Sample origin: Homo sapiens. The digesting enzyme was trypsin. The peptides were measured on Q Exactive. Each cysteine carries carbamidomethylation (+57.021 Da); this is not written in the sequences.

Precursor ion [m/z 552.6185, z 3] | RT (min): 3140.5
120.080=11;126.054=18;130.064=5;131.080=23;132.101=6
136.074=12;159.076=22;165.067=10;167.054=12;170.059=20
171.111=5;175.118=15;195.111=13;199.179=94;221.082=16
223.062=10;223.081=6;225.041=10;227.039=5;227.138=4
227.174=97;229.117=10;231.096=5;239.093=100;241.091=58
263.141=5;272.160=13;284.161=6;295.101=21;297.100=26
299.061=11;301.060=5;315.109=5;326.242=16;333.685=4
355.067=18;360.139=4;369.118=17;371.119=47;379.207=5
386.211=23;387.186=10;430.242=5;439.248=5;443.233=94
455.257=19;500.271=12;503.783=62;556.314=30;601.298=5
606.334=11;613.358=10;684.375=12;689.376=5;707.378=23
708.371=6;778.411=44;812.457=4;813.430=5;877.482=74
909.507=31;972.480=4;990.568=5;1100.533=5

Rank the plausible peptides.
SALDLLTEEQIGPNR
Estimated probability: 0.99
Other possibilities: n/a

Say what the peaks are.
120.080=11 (n/a);126.054=18 (n/a);130.064=5 (n/a);131.080=23 (a2);132.101=6 (n/a)
136.074=12 (n/a);159.076=22 (b2);165.067=10 (n/a);167.054=12 (n/a);170.059=20 (n/a)
171.111=5 (n/a);175.118=15 (y1);195.111=13 (n/a);199.179=94 (n/a);221.082=16 (n/a)
223.062=10 (n/a);223.081=6 (n/a);225.041=10 (n/a);227.039=5 (n/a);227.138=4 (n/a)
227.174=97 (n/a);229.117=10 (n/a);231.096=5 (n/a);239.093=100 (n/a);241.091=58 (n/a)
263.141=5 (n/a);272.160=13 (b3);284.161=6 (n/a);295.101=21 (n/a);297.100=26 (n/a)
299.061=11 (n/a);301.060=5 (n/a);315.109=5 (n/a);326.242=16 (n/a);333.685=4 (n/a)
355.067=18 (n/a);360.139=4 (int(TEE));369.118=17 (n/a);371.119=47 (n/a);379.207=5 (n/a)
386.211=23 (y3);387.186=10 (b4);430.242=5 (n/a);439.248=5 (n/a);443.233=94 (y4)
455.257=19 (n/a);500.271=12 (b5);503.783=62 (n/a);556.314=30 (y5);601.298=5 (n/a)
606.334=11 (n/a);613.358=10 (b6);684.375=12 (y6);689.376=5 (n/a);707.378=23 (n/a)
708.371=6 (n/a);778.411=44 (n/a);812.457=4 (n/a);813.430=5 (y7);877.482=74 (n/a)
909.507=31 (n/a);972.480=4 (b9);990.568=5 (n/a);1100.533=5 (b10)

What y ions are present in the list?
y1, y3, y4, y5, y6 and y7.

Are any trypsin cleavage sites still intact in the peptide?
None.

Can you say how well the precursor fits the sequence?
The deviation from the calculated m/z of 552.6248 is -11.4 ppm.

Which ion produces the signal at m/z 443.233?
That's y4 at m/z 443.233, in other words the last 4 residues (GPNR), charge 1+.